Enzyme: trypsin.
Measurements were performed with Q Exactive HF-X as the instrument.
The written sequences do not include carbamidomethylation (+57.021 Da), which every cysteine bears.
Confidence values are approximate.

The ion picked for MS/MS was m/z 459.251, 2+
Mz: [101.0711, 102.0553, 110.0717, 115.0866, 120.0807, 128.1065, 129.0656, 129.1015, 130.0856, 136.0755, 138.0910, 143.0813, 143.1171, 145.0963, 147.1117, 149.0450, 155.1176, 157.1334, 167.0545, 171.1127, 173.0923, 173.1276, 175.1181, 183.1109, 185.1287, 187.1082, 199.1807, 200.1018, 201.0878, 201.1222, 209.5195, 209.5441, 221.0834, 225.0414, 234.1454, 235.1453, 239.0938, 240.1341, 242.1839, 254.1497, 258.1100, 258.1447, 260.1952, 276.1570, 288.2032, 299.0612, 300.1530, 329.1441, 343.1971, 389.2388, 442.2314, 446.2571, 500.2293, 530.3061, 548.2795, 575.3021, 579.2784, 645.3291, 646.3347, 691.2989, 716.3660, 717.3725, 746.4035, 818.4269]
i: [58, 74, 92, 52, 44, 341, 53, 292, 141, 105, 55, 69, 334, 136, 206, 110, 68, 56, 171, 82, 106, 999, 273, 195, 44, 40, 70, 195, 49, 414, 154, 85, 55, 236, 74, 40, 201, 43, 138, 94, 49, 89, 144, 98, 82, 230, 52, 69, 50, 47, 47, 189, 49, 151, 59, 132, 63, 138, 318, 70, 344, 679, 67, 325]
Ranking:
1. VTAAEGLEK 0.99
Modifications: none
Monoisotopic mass: 916.4866 Da
Backbone bonds with an ion: 8 of 8
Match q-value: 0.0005
Neutral mass: 916.487 Da
Peaks accounted for: {"a(2)+": 173.1276, "y(7)+": 717.3725, "b(2)+": 201.1222, "int. GL-CO": 143.1171, "y(8)+": 818.4269, "y(6)+": 646.3347, "y(1)-H2O+": 129.1015, "y(1)+": 147.1117, "b(2)-H2O+": 183.1109, "y(4)+": 446.2571, "y(1)-NH3+": 130.0856, "int. TA-CO": 145.0963, "y(5)+": 575.3021, "int. TA": 173.0923, "y(2)+": 276.1570, "b(3)-H2O+": 254.1497, "y(2)-H2O+": 258.1447, "int. GL": 171.1127, "E immonium": 102.0553, "int. AAEG": 329.1441, "int. AA": 143.0813, "int. EGL": 300.1530, "int. AA-CO": 115.0866, "b(4)+": 343.1971, "int. AE": 201.0878, "y(3)+": 389.2388}